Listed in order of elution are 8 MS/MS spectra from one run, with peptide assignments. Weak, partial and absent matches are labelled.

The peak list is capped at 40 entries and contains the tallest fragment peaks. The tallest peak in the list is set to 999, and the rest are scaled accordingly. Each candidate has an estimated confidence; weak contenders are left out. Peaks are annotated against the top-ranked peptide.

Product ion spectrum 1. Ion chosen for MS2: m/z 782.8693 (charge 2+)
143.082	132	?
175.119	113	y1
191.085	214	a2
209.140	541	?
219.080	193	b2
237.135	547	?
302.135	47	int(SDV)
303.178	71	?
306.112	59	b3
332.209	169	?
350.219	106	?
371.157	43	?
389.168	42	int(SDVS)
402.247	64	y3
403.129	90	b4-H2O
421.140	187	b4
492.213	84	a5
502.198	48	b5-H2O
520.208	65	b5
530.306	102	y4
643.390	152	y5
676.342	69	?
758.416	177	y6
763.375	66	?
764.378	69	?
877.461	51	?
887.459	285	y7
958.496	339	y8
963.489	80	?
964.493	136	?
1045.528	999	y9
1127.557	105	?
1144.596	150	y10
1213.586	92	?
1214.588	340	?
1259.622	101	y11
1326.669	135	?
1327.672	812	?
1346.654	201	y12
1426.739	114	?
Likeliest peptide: SMSDVSAEDIQNLR, probability 0.99
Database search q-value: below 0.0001 | Stretches of unproven order: S1-M2, N12-L13
Likely interfering peptide: HVISYSLSPFEQR (2+), giving b2 237.135; y2 303.178; b3 350.219; y5 676.342; y6 763.375; y8 963.489; y10 1213.586; y11 1326.669

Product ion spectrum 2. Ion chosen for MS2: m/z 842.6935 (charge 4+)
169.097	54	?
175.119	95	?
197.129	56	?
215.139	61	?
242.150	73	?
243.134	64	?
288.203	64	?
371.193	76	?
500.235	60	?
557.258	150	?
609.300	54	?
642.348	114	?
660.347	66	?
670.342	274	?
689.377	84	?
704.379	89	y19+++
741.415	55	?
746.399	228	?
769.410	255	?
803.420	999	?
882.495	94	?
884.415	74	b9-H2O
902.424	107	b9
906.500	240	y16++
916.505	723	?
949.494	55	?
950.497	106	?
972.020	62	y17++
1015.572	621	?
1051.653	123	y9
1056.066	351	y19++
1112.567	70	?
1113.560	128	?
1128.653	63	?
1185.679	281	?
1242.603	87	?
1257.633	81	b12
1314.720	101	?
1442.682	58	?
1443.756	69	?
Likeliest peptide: KDEGLTNGSILEPAMPNTYGVEPLPQEVLKK, probability 0.60

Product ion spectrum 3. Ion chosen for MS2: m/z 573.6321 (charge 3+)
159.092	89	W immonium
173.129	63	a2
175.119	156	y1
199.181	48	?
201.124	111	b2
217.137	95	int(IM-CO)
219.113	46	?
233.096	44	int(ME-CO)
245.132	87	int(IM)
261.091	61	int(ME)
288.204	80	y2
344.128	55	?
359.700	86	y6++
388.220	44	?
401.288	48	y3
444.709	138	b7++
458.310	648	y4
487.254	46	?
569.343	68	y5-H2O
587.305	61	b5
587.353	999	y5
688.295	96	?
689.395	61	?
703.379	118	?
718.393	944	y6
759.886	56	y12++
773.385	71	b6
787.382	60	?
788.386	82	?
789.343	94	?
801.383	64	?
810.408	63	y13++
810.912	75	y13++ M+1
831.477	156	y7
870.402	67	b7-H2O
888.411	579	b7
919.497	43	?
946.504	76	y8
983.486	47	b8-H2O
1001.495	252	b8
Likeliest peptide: VTKEEWDIMEGLIR, probability 0.99
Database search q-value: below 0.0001 | Stretches of unproven order: K3-E5

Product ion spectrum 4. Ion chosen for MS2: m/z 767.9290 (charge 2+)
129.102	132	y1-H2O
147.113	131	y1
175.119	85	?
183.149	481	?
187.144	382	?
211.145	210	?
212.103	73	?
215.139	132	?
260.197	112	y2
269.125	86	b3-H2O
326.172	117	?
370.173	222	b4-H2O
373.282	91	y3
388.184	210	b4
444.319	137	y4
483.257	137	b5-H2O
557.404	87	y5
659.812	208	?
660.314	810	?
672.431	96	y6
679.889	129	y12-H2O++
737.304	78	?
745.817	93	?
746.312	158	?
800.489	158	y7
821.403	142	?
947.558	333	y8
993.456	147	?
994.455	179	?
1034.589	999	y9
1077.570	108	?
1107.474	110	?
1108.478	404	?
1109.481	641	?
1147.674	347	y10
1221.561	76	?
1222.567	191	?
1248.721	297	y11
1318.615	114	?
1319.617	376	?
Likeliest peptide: ASQTLSFQDIALLK, probability 0.99
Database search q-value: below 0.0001 | Source protein: ATP-dependent RNA helicase DHX29 (DHX29, A0A061IH80) | Position in protein: 1203-1216 | Stretches of unproven order: A1-Q3

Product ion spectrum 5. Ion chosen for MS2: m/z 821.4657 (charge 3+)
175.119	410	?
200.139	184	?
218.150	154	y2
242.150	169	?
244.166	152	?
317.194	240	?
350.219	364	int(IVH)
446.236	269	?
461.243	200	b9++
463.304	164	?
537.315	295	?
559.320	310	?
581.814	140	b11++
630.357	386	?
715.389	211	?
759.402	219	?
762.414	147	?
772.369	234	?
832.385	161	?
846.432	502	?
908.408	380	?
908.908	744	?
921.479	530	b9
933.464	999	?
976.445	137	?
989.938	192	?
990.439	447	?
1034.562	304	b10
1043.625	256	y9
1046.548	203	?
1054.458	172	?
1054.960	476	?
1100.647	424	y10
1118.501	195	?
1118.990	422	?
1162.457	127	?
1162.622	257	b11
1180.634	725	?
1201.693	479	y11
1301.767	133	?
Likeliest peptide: AIVHSVGQELQVTGPFNLQLIAK, probability 0.90
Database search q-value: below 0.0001 | Stretches of unproven order: A1-E9, P15-I21, A22-K23
Likely interfering peptide: AKVDEFPLC(+57.02)GHMVSDEYEQLSSEALEAAR (4+), giving y1 175.119; b2 200.139; y3 317.194; y4 446.236; y5 559.320; y6 630.357; y7 759.402; y8 846.432; y9 933.464; y10 1046.548

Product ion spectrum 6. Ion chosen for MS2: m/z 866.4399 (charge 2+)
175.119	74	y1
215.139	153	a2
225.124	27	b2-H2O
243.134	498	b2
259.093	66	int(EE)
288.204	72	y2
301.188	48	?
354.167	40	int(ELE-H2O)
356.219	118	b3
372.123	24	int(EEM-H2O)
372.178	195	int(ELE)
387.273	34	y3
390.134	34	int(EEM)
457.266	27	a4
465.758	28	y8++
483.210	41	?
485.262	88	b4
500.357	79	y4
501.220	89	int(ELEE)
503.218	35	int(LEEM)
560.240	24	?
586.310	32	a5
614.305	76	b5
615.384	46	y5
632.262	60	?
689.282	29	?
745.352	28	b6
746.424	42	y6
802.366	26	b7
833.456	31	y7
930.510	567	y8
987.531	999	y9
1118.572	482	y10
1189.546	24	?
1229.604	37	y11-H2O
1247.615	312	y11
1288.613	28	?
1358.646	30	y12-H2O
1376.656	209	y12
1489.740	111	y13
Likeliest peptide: IELEEMGPSMDLVLR, probability 0.99
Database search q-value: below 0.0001 | Stretches of unproven order: I1-E2

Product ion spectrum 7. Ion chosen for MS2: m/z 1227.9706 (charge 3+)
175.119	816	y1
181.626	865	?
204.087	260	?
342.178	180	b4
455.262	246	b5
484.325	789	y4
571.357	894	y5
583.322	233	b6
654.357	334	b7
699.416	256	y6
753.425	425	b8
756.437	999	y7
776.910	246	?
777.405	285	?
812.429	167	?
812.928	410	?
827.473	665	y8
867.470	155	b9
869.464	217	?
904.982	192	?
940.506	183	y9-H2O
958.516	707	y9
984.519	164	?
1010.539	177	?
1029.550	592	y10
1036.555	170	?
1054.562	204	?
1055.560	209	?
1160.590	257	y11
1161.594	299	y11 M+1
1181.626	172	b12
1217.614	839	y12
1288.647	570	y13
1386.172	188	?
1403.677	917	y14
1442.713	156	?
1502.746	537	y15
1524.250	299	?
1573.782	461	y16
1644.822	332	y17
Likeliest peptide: AQAALQAVNSVQSGNLALAASAAAVDAGMAMAGQSPVLR isolated at M+1, probability 0.90
Stretches of unproven order: A1-A4, S10-Q12, S13-A22, P36-L38

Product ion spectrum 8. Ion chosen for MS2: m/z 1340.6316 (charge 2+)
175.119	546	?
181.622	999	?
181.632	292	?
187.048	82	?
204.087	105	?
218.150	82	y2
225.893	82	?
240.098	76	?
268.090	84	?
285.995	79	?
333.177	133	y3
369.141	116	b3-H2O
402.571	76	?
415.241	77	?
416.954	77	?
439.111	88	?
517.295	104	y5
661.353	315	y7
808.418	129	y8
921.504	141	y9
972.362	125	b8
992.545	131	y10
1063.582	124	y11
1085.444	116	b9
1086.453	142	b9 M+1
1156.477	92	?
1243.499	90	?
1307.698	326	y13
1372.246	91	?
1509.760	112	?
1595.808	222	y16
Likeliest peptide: (+42.01)-TDQENNNNISSNPFAALFGSLADAK, probability 0.90
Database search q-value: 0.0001 | Stretches of unproven order: T1-N8, S10-N12, P13-F14, G19-S20, L21-A22, A24-K25

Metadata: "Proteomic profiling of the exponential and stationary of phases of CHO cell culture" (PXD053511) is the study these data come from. Sample from Cricetulus griseus. The sample: strain: CHO-K1GS (non-antibody producing); material: cell pellet; medium: CD FortiCHO with 4 mM L-glutamine; treatment: cycloheximide before harvest; dose: 100 µg/ml for 5 min; time: 96 h (exponential phase). Digested with trypsin. Recorded with HCD fragmentation (instrument: Orbitrap Eclipse).